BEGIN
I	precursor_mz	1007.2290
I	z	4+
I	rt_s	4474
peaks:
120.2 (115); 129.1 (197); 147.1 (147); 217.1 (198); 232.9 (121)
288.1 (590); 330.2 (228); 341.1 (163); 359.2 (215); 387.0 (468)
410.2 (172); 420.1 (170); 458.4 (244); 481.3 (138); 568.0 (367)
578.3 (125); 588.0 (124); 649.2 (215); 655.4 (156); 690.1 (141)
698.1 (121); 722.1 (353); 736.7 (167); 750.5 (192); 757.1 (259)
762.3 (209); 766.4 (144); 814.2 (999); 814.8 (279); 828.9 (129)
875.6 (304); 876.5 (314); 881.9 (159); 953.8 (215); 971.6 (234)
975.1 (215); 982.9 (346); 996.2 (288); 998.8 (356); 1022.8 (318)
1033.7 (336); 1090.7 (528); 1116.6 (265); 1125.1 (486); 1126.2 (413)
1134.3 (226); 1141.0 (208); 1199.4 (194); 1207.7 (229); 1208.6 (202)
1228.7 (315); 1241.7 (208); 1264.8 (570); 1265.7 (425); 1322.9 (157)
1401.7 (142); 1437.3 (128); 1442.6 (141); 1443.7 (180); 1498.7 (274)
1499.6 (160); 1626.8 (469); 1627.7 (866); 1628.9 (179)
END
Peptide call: SNTTSKPSHSVDAHTAEVNCLSFNPYSEFILATGSADK [90%]
Modifications: none | Molecular formula: C173H265N47O62S | Calculated mass: 4024.8749 Da | Mass error: +3.0 ppm | Protein: Histone-binding protein RBBP7 (rbbp7, Q8AVH1) | Protein positions: 258-295 | Taxon: Xenopus laevis | Observed mass: 4024.887 Da | Stretches of unproven order: S1-D12, A13-N19, Y26-E28, T33-G34, S35-D37
Fragment assignments: y1 (147.1) | y4 (420.1) | y6 (578.3) | y7 (649.2) | y8 (762.3) | y9 (875.6) | y10 (1022.8) | y13 (1401.7) | y14 (1498.7) | b12 (1241.7) | b19 2+ (982.9) | b19 3+ (655.4) | b20 2+ (1033.7) | b20 3+ (690.1) | b21 2+ (1090.7) | b22 2+ (1134.3) | b23 2+ (1207.7) | b24 2+ (1264.8) | y1-H2O (129.1) | b22-H2O 2+ (1125.1) | imm(F) (120.2) | y14 isotope (1499.6)

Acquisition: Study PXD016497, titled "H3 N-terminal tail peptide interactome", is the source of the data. This sample is of Xenopus laevis origin. Conditions of this sample: material: egg extract; extract: biotinylated H3.3 N-terminal tail peptide pull-down, streptavidin beads. Digestion protease: trypsin. Peptides were fragmented with HCD and the spectra were recorded on Orbitrap Fusion. Fragment masses are of low resolution, good to about 0.5 m/z.